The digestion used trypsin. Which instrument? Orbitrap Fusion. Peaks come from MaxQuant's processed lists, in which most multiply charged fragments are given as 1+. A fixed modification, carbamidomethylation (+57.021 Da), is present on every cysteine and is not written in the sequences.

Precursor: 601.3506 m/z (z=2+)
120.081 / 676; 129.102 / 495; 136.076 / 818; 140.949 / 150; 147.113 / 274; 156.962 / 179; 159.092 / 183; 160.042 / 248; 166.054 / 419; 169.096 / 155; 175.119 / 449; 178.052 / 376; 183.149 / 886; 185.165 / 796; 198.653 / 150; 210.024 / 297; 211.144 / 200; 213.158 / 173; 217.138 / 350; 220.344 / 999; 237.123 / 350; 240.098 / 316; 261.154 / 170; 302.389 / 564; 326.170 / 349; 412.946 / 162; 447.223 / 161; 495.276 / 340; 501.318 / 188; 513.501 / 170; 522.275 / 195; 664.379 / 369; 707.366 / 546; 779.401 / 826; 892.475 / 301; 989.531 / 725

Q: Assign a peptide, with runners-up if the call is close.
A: VLPLDYLAAAR - 0.99

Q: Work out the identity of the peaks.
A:
  136.076 Y immonium
  175.119 y1
  185.165 a2
  213.158 b2
  326.170 int PLD
  495.276 y9²⁺
  501.318 y5
  664.379 y6
  779.401 y7
  892.475 y8
  989.531 y9

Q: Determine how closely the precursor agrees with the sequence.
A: A theoretical m/z of 601.3506 puts the error at 0.0 ppm.

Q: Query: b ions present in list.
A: b2.

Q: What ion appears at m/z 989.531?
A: The peak at m/z 989.531 belongs to y9, i.e. the last 9 residues (PLDYLAAAR), charge 1+.

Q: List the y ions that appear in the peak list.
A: y1, y5, y6, y7, y8 and y9.